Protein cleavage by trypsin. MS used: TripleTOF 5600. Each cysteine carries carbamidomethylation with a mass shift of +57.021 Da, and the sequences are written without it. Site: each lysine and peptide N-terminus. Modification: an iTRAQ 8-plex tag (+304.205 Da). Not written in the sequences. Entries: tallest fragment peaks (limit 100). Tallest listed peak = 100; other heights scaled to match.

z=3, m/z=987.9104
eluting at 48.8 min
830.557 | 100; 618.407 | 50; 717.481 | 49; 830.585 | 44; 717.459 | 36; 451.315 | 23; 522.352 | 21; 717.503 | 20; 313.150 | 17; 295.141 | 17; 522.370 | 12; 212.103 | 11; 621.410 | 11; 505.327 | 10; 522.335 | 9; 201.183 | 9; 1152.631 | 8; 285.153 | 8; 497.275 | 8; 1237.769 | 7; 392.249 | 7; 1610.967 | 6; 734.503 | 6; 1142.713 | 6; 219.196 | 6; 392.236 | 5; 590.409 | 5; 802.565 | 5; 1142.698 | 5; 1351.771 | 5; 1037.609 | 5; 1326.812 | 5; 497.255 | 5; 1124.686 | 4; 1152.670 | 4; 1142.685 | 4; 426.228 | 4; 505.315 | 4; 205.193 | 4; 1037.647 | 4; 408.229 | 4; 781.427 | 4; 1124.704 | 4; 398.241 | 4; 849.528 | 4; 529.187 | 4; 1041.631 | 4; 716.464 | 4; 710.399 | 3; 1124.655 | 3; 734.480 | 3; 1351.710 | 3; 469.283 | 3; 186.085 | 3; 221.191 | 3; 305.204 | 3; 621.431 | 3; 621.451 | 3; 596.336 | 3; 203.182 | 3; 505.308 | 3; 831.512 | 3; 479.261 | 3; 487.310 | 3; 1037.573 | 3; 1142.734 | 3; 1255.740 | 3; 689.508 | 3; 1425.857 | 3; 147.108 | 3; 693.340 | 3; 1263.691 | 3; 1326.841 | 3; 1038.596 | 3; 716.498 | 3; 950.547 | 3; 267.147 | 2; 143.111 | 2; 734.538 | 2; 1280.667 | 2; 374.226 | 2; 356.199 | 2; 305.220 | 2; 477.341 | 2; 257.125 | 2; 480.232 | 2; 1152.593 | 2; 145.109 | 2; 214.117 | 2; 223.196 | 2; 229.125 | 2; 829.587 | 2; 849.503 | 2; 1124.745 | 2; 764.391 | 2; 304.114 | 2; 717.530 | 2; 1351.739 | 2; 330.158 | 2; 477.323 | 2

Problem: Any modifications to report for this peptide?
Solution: No modification to report.

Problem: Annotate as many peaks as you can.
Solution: 451.315 (y1 +K); 522.352 (y2 +A); 621.431 (y3 +V); 734.503 (y4 +L); 849.528 (y5 +D); 1037.609 (y7 +ST); 1152.631 (y8 +D); 1351.739 (y10 +AQ); 392.249 (b1 +S); 505.327 (b2 +L); 618.407 (b3 +L); 717.481 (b4 +V); 830.557 (b5 +I); 1142.713 (b8 +PNT); 1326.841 (b10 +LA); 1610.967 (b13 +VNA); 716.498 (y4-H2O); 831.512 (y5-H2O); 1263.691 (y9-NH3); 487.310 (b2-H2O); 1124.704 (b8-H2O); 1237.769 (b9-H2O); 477.341 (a2); 590.409 (a3); 802.565 (a5); 186.085 (int NA); 212.103 (int PN); 214.117 (int VN); 257.125 (int NAA); 285.153 (int AVN); 304.114 (int DST); 313.150 (int PNT); 596.336 (int PNTLAV)

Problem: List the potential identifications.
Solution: SLLVIPNTLAVNAAQDSTDLVAK
Chance of being right: 0.99
Competing matches: none found

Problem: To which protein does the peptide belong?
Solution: T-complex protein 1 subunit alpha (TCP1, A0ABI7Z4U7), residues 458 to 480.